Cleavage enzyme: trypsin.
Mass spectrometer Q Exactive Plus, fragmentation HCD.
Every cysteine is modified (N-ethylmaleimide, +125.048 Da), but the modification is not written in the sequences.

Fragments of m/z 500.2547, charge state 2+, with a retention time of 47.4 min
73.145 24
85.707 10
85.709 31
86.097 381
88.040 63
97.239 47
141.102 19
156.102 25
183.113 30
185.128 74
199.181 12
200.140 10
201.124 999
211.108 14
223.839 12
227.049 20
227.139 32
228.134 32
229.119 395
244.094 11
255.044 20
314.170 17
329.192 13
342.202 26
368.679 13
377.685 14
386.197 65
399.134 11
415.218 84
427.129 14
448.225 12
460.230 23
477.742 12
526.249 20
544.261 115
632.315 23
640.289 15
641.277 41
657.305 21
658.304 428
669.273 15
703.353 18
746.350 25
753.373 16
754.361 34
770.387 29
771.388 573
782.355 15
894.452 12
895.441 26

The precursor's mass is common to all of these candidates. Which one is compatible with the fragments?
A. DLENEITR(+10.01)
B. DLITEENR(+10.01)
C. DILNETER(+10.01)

Candidate C. In terms of matched b and y ions, the counts are 4 for A, 6 for B and 9 for C.

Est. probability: 99%
Peak identities: Imm-L/I at 86.10; a1 at 88.04; y1 at 185.13; internal LN-CO at 200.14; a2 at 201.12; b2-H2O at 211.11; internal LN at 228.13; b2 at 229.12; internal NE at 244.09; y2 at 314.17; b3 at 342.20; y6-NH3^2 at 377.69; y6^2 at 386.20; y3 at 415.22; y4-H2O at 526.25; y4 at 544.26; y5-H2O at 640.29; y5-NH3 at 641.28; y5 at 658.30; y6-H2O at 753.37; y6-NH3 at 754.36; y6 at 771.39